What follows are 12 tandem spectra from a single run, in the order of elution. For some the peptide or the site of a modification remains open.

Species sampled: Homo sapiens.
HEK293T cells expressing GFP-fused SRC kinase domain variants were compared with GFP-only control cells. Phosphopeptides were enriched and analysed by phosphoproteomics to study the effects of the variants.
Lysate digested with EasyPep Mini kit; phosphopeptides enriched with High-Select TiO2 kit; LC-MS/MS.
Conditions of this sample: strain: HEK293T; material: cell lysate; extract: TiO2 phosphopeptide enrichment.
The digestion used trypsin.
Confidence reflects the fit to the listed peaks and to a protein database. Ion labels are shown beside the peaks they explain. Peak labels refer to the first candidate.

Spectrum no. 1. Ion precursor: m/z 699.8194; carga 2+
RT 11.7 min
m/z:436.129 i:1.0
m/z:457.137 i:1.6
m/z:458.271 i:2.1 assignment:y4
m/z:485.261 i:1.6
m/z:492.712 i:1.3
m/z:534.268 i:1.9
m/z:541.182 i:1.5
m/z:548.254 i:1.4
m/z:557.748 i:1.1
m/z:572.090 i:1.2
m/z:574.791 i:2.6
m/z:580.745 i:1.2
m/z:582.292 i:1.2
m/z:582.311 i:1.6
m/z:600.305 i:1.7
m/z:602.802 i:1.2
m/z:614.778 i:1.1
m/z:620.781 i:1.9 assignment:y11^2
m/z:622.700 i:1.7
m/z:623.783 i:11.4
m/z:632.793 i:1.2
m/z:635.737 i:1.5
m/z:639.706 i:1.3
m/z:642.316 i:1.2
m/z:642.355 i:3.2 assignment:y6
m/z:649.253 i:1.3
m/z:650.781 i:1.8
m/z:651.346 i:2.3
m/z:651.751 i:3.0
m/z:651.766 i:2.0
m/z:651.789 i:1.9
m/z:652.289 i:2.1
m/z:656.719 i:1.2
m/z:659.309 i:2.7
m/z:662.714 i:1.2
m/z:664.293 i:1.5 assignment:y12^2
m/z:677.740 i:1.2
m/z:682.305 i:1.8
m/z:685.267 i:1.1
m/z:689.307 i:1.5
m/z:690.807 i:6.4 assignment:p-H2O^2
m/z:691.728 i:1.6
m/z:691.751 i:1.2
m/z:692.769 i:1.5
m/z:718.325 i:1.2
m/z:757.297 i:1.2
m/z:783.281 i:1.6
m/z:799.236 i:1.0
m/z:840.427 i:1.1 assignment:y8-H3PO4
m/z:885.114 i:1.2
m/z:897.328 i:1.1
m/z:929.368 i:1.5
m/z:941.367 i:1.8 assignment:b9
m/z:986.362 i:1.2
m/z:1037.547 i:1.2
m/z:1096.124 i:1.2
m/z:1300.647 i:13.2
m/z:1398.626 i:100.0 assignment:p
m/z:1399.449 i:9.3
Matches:
- ASSSKES(+79.97)PSPSVR [0.75]
- ASS(+79.97)SKESPSPSVR [0.05]
- ASSS(+79.97)KESPSPSVR [0.05]
The site of the modification is ambiguous.
Source protein: Coiled-coil and C2 domain-containing protein 1B (CC2D1B, Q5T0F9)
Observed mass: 1397.624 Da

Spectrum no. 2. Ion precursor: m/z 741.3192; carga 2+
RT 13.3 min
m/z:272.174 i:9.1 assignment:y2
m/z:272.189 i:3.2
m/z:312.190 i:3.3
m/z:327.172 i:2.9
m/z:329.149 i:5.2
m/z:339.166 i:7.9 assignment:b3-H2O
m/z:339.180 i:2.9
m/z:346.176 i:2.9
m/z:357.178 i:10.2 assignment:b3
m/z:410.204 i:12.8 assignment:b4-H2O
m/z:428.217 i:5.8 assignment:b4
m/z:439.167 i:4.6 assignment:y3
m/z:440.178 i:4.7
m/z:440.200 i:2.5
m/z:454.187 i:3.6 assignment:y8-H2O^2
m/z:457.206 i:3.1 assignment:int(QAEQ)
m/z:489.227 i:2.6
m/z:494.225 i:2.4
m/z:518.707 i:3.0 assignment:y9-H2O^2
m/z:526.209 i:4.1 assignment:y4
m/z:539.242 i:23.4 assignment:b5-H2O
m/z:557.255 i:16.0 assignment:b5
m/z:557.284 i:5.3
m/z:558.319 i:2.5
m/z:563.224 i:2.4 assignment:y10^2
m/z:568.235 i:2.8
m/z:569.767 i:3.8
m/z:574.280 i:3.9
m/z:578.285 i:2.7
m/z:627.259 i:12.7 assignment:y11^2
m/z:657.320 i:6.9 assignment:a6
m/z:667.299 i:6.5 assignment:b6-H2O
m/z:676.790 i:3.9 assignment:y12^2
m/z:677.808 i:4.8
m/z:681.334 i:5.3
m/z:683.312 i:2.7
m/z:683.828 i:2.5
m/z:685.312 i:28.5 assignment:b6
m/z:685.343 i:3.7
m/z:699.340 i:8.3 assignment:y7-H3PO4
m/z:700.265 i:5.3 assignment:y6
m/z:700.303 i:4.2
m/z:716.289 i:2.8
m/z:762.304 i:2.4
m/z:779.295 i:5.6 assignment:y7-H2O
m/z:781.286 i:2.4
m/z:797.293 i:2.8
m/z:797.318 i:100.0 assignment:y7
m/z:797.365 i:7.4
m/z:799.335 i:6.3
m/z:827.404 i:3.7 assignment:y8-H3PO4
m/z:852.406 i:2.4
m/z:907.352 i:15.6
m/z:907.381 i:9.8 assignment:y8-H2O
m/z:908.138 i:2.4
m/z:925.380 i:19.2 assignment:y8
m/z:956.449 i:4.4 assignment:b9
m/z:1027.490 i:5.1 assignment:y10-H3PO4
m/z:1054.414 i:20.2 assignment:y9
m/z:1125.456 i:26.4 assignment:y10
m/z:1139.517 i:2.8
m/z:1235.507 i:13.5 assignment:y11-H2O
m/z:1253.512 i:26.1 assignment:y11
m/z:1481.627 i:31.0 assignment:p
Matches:
- EVQAEQPSSSS(+79.97)PR [0.95]
Matched intensity: 78%
Source protein: RNA-binding motif protein, X-linked 2 (RBMX2, Q9Y388)
Observed mass: 1480.624 Da

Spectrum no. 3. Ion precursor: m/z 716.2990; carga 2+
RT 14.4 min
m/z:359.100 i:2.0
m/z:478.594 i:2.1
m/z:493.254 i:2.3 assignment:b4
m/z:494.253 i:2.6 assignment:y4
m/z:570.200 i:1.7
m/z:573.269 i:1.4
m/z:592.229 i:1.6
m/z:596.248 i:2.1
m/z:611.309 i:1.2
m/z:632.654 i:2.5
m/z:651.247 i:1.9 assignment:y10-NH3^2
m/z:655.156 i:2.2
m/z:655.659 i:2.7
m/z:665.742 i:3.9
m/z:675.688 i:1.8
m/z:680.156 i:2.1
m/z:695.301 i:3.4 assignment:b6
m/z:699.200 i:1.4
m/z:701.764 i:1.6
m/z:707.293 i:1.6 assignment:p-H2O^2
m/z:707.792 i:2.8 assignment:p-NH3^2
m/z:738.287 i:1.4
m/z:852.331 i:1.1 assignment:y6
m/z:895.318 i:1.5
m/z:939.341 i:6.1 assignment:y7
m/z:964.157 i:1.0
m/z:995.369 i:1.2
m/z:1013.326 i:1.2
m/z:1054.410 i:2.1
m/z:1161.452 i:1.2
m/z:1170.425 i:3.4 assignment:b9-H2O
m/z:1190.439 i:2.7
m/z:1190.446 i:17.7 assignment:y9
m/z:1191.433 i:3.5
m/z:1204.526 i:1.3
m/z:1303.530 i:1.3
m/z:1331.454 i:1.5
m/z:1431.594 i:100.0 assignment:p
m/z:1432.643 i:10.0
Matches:
- IQHNSDY(+79.97)SYPK [0.90]
- IQHNSDYSY(+79.97)PK [0.05]
The site of the modification is ambiguous.
Matched intensity: 70%
Source protein: Trafficking protein particle complex subunit 8 (TRAPPC8, Q9Y2L5)
Observed mass: 1430.583 Da

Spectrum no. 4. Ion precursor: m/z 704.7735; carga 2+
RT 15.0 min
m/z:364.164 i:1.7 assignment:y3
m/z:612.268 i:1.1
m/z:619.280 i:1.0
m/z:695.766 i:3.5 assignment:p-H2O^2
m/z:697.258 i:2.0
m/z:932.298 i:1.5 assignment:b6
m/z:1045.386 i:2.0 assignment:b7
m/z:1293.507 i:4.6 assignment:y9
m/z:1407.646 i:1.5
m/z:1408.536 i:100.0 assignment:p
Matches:
- DRQY(+79.97)C(+57.02)ELC(+57.02)GK [0.90]
Matched intensity: 95%
Source protein: Egl nine homolog 1 (EGLN1, Q9GZT9)
Observed mass: 1407.532 Da

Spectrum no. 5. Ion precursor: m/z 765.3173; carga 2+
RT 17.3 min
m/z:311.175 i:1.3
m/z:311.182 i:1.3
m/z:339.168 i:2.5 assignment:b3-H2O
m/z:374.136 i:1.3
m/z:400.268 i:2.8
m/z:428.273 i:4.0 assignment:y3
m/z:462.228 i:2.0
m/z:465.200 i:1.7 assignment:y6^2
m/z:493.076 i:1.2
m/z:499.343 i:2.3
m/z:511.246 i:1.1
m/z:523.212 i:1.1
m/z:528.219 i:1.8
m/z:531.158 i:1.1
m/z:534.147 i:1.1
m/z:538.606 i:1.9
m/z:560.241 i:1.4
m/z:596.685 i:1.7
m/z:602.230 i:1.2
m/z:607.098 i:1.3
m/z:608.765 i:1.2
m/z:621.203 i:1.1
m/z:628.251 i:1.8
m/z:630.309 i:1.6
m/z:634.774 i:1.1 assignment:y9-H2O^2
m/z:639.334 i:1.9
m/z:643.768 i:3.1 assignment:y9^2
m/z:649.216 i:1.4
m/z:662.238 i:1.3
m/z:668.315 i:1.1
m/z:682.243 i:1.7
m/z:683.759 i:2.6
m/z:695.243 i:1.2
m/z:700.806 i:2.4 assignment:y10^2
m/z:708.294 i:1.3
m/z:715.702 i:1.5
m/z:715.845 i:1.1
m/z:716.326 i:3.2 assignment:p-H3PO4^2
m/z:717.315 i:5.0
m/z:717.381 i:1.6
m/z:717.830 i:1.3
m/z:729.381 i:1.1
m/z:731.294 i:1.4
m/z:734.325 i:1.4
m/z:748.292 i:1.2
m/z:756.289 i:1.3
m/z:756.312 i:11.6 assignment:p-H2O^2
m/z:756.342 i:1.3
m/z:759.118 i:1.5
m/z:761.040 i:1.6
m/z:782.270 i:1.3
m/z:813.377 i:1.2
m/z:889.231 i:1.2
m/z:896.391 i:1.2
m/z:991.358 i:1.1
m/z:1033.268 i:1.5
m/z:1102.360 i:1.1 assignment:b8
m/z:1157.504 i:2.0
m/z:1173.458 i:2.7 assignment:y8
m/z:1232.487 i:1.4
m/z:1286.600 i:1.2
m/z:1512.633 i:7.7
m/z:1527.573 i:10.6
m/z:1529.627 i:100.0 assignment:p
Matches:
- ENLEDEY(+79.97)EPRR [0.90]
Matched intensity: 58%
Source protein: DNA primase large subunit (PRIM2, P49643)
Observed mass: 1528.620 Da

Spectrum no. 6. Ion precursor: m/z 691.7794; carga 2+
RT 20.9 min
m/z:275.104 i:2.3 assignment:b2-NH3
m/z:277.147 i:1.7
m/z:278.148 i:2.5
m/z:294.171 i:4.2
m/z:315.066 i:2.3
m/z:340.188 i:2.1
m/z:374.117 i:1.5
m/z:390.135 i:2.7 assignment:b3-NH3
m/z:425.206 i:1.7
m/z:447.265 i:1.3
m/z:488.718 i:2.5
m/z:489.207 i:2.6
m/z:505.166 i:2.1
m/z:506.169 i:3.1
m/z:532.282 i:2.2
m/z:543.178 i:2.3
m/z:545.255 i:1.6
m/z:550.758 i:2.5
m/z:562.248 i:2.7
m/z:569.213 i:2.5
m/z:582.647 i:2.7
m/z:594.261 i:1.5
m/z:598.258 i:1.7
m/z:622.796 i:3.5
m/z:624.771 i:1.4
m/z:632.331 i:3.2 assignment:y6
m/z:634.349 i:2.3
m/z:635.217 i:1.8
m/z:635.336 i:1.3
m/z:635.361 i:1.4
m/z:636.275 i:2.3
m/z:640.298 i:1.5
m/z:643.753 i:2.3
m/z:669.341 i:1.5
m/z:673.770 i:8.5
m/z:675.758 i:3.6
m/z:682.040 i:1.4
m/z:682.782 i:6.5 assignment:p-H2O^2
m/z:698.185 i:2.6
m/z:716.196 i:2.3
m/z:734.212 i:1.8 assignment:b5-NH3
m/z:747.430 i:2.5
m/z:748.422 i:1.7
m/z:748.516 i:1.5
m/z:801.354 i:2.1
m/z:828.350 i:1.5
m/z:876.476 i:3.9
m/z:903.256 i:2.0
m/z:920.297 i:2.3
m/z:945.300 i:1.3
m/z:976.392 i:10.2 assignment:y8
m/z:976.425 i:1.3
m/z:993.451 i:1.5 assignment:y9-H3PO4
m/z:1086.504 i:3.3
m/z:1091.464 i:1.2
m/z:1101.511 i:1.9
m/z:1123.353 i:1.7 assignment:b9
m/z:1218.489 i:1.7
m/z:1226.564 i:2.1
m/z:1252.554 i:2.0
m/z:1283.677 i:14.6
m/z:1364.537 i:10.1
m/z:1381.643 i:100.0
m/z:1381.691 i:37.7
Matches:
- QYDT(+79.97)YGEEGLK [0.60]
- QYDTY(+79.97)GEEGLK [0.25]
The site of the modification is ambiguous.
Source protein: DnaJ homolog subfamily B member 11 (DNAJB11, Q9UBS4)
Observed mass: 1381.544 Da

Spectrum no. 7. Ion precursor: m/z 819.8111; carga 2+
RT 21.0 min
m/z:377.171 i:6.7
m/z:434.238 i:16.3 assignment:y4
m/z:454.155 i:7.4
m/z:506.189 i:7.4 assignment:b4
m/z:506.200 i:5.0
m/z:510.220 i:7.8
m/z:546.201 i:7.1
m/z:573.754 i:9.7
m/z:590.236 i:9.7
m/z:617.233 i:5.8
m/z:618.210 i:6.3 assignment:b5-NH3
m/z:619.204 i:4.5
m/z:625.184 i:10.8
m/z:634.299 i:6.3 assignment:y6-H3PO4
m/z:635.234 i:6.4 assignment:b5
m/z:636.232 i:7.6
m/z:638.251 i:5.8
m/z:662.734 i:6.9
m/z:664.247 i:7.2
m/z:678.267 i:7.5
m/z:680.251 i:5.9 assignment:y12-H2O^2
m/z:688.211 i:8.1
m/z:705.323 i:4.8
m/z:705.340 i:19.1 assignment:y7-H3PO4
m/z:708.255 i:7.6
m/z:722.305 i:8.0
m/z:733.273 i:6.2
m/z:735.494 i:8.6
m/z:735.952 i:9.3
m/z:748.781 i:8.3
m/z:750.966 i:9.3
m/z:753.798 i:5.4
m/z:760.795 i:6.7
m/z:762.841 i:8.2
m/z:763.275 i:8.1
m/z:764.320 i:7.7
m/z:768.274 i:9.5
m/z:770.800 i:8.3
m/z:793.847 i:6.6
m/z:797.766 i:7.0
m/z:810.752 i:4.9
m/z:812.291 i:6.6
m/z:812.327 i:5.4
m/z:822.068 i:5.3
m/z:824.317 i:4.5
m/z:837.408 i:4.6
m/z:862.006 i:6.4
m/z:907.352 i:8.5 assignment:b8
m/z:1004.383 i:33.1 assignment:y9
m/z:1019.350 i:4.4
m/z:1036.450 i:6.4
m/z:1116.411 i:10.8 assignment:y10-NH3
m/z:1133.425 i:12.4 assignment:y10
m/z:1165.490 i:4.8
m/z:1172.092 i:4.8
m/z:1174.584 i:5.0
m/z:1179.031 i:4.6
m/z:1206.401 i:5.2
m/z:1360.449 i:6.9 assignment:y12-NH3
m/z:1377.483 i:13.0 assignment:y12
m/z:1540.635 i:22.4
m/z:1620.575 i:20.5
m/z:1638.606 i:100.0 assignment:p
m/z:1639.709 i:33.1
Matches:
- NFDEESNAS(+79.97)MSTAR [0.80]
Observed mass: 1637.608 Da

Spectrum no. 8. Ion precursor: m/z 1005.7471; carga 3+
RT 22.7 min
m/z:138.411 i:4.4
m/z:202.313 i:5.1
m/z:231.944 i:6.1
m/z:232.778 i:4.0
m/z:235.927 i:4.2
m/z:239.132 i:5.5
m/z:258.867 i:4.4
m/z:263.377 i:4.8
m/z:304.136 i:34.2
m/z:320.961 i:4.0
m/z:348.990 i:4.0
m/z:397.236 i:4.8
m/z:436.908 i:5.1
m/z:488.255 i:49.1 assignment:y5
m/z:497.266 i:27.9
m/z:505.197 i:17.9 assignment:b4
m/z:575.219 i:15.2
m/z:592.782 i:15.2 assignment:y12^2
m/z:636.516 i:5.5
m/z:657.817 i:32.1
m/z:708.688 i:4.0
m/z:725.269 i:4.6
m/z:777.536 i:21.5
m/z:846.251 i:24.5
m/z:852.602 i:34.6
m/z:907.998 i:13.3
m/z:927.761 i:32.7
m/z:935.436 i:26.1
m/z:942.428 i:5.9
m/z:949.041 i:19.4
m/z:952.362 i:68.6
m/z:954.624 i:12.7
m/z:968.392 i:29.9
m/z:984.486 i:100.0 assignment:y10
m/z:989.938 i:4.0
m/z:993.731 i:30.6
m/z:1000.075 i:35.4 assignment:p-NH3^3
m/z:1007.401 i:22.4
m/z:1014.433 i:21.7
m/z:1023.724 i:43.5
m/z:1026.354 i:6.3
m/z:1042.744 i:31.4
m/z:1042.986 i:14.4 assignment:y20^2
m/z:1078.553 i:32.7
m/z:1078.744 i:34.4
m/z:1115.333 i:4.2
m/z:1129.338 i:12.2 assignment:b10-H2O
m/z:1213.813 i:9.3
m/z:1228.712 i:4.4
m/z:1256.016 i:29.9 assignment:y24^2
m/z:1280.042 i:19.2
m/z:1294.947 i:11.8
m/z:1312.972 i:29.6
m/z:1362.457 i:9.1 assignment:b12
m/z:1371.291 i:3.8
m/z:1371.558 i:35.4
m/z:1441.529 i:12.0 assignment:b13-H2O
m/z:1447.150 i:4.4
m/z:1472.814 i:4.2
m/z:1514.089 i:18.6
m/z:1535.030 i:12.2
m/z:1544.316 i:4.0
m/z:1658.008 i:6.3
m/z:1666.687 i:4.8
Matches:
- (+42.01)-MTTESGS(+79.97)DSESKPDQEAEPQEAAGAQGR [0.25]
- (+42.01)-MTTES(+79.97)GSDSESKPDQEAEPQEAAGAQGR [0.25]
- (+42.01)-MTTESGSDSES(+79.97)KPDQEAEPQEAAGAQGR [0.05]
The site of the modification is ambiguous.
Observed mass: 3014.219 Da

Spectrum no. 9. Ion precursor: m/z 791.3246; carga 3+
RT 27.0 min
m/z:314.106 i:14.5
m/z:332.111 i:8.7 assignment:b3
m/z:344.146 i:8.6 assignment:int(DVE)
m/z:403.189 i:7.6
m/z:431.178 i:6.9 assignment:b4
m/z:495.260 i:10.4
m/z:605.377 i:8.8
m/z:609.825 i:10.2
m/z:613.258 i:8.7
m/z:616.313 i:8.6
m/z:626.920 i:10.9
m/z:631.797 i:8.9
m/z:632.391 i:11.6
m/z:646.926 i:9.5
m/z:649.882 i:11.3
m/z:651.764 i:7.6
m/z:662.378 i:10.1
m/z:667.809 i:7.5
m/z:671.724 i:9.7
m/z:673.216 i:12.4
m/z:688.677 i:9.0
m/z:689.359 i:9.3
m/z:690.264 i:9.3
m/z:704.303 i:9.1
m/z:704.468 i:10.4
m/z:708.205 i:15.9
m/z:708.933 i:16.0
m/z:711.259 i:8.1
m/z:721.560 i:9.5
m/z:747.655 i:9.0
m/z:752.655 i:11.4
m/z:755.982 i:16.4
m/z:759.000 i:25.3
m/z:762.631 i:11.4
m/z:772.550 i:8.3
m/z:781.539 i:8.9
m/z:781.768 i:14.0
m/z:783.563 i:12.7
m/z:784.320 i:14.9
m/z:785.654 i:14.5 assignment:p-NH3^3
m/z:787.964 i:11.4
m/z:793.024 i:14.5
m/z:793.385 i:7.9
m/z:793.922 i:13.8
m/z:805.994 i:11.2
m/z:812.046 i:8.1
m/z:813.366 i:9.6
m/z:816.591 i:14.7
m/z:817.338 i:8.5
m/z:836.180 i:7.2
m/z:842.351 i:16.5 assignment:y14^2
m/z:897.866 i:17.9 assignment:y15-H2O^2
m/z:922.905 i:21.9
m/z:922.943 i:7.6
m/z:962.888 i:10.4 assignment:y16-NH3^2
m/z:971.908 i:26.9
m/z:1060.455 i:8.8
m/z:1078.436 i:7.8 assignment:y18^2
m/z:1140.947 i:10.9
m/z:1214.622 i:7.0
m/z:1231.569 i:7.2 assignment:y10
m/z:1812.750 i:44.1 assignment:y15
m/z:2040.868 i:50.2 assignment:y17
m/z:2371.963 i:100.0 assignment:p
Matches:
- DTDVEEGS(+79.97)EVEDERPAWNSK [0.60]
- DTDVEEGSEVEDERPAWNS(+79.97)K [0.30]
The site of the modification is ambiguous.
Source protein: Sodium-dependent neutral amino acid transporter B(0)AT2 (SLC6A15, Q9H2J7)
Observed mass: 2370.952 Da

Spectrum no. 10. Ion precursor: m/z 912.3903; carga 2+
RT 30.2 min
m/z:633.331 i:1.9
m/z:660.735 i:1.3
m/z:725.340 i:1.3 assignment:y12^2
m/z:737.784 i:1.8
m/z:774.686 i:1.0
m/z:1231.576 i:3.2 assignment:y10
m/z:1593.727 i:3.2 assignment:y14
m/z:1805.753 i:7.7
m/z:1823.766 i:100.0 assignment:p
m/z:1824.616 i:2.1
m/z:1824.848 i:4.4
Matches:
- DDGSSMSFYVRPS(+79.97)PAK [0.30]
- DDGSSMSFY(+79.97)VRPSPAK [0.20]
- DDGSSMS(+79.97)FYVRPSPAK [0.05]
The site of the modification is ambiguous.
Observed mass: 1822.766 Da

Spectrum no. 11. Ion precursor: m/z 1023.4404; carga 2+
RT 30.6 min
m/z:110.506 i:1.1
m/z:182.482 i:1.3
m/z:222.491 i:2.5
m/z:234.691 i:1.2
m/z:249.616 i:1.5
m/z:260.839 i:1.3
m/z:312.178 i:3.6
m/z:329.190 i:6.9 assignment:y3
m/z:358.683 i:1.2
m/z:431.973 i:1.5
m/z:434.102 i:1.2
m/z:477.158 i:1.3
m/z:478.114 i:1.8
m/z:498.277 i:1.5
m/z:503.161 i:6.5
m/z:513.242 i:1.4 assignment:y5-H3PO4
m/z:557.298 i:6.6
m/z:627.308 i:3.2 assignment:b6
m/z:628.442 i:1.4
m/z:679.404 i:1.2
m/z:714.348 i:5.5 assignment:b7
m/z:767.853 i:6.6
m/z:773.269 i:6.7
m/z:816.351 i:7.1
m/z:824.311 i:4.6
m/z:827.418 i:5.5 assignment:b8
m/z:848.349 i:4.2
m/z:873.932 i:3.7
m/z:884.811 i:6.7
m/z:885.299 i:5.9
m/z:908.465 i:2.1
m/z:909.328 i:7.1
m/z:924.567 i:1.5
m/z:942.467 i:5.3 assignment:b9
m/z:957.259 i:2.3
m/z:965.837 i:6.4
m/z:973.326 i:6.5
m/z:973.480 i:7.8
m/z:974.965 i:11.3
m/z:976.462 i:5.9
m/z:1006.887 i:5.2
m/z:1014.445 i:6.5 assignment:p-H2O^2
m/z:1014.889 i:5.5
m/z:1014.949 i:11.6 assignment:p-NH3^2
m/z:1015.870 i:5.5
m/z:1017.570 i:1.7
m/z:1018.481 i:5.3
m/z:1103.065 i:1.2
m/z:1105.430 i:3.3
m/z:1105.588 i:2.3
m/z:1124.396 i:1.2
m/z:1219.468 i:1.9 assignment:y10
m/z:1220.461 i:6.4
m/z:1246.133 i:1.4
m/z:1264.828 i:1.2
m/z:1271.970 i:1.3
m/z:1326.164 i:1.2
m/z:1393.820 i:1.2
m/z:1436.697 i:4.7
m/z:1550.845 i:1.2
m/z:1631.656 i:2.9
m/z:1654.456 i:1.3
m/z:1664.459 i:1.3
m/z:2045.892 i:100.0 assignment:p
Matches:
- SQSLPNSLDYTQTS(+79.97)DPGR [0.65]
- SQSLPNSLDY(+79.97)TQTSDPGR [0.10]
- SQSLPNSLDYTQT(+79.97)SDPGR [0.05]
The site of the modification is ambiguous.
Source protein: Regulator of microtubule dynamics protein 3 (RMDN3, Q96TC7)
Observed mass: 2044.866 Da

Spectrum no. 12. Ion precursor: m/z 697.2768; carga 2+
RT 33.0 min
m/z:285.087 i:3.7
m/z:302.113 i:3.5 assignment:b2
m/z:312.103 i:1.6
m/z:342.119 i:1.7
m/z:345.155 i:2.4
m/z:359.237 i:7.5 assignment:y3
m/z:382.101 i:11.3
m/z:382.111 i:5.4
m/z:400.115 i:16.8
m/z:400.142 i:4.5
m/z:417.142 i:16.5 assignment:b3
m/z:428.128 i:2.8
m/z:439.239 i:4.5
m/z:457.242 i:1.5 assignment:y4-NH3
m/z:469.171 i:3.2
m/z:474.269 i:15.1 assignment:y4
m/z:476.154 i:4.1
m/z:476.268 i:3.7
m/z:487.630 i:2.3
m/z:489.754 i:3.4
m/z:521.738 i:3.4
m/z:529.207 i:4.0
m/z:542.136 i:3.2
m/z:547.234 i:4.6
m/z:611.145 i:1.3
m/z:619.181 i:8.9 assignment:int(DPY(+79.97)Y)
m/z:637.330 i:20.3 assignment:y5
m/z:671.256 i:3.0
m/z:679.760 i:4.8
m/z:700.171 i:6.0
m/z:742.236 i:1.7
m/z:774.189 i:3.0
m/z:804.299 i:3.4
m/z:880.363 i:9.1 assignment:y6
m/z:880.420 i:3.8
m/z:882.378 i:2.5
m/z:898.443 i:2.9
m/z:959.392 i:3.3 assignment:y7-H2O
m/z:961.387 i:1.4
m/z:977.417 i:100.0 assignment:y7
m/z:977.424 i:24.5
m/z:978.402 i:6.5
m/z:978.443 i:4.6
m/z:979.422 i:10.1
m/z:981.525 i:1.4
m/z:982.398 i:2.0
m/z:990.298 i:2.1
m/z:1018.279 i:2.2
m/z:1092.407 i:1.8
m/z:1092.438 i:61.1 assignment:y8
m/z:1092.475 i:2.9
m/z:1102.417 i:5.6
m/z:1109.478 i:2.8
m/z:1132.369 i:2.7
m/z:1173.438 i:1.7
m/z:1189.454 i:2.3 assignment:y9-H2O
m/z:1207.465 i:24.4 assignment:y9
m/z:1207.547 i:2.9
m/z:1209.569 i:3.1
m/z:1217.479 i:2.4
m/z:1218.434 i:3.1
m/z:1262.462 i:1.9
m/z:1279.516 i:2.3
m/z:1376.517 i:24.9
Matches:
- WDDPY(+79.97)YDIAR [0.95]
Matched intensity: 54%
Source protein: Rho GTPase-activating protein 1 (ARHGAP1, Q07960)
Observed mass: 1392.539 Da